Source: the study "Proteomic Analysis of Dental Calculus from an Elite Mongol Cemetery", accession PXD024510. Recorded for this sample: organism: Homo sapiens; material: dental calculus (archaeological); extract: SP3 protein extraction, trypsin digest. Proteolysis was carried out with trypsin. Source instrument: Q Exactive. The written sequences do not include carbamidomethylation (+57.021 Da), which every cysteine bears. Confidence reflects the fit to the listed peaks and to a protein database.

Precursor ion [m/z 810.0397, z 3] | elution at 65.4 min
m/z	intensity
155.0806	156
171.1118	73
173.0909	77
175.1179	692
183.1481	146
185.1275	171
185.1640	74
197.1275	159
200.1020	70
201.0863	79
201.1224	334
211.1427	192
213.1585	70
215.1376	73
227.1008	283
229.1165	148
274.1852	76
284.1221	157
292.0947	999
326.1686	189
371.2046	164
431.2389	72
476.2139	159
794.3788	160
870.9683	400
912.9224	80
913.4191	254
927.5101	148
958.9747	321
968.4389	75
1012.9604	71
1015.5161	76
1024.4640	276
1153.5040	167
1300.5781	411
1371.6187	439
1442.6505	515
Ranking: {"SGM[Oxidation]IAQGPEVAAFETEFSEHFK": "90%"}
Elemental formula: C108H158N26O36S
Calculated mass: 2427.1053 Da
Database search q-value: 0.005
Identified fragments: 431.2389: y3+, 794.3788: y6+, 1024.4640: y8+, 1153.5040: y9+, 1300.5781: y10+, 1371.6187: y11+, 1442.6505: y12+, 912.9224: y16++, 292.0947: b3+, 476.2139: b5+, 968.4389: b10-H2O+, 155.0806: internal GP, 171.1118: internal VA, 185.1275: internal IA, 200.1020: internal AQ, 201.1224: internal EV-CO, 227.1008: internal PE, 229.1165: internal EV, 284.1221: internal GPE, 326.1686: internal PEV